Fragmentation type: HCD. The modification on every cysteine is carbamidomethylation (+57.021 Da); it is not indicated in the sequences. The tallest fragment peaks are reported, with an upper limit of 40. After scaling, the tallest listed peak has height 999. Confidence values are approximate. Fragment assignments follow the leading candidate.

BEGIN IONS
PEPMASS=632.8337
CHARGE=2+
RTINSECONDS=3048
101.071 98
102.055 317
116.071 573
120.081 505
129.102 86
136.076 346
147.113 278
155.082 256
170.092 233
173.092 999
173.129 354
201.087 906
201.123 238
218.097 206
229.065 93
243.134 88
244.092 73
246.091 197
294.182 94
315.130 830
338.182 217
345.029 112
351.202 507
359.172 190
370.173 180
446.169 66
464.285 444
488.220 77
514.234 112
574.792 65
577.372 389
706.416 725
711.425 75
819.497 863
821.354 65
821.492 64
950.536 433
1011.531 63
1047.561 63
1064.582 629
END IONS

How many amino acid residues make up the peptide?
11 amino acid residues.

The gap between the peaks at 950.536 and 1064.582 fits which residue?
The gap comes to 114.046. The residue that fits is asparagine (N), residue mass 114.043.

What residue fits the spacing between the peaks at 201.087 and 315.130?
Observed difference: 114.043. Matching residue: asparagine (N). Residue mass: 114.043.

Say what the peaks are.
* 147.113 = y1 +K
* 294.182 = y2 +F
* 351.202 = y3 +G
* 464.285 = y4 +L
* 577.372 = y5 +I
* 706.416 = y6 +E
* 819.497 = y7 +L
* 950.536 = y8 +M
* 1064.582 = y9 +N
* 201.087 = b2 +AE
* 315.130 = b3 +N
* 446.169 = b4 +M
* 129.102 = y1-H2O
* 1047.561 = y9-NH3
* 173.092 = a2
* 218.097 = NM-CO internal
* 243.134 = LE internal
* 244.092 = EN internal
* 246.091 = NM internal
* 359.172 = NML internal
* 488.220 = ENML internal
* 102.055 = E immonium
* 120.081 = F immonium

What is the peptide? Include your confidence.
AENMLEILGFK
Reliability: high, 99%

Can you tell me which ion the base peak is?
m/z 173.092 represents a2, namely the first 2 residues (AE), charge 1+, minus CO.

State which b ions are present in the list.
b2, b3 and b4.